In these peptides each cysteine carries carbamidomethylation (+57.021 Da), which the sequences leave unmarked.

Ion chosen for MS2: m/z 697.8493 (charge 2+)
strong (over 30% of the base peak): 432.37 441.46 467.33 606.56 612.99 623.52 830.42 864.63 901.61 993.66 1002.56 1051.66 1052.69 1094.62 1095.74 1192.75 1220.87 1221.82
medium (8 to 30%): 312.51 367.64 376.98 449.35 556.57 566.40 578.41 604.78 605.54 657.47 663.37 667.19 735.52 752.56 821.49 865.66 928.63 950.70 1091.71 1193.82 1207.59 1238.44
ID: GLITEEERYER
Match probability: 0.99
PTMs: none
Chemical formula: C59H95N17O22
Calculated mass: 1393.6838 Da
Intensity explained: 40%
Source protein: DNA-directed RNA polymerase subunit beta' (rpoC, P37871)
Position in protein: 690-700
Neutral mass: 1393.684 Da
Stretches of unproven order: G1-L2, T4-E5
Explained peaks: y5^2 376.98; y6^2 441.46; y3-H2O 449.35; y3 467.33; y8^2 556.57; y9^2 612.99; y4 623.52; y5-NH3 735.52; y5 752.56; b8 928.63; b9 1091.71; b10 1220.87; b10 M+1 1221.82

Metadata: The biological material was derived from Bacillus subtilis subsp. subtilis str. 168. Sample conditions: strain: 168; material: cells; medium: LB; extract: anti-FLAG affinity pull-down, in-gel tryptic digest. Cleavage enzyme: trypsin. Instrument used: Q Exactive Plus. MS2 resolution: low (0.5 m/z tolerance).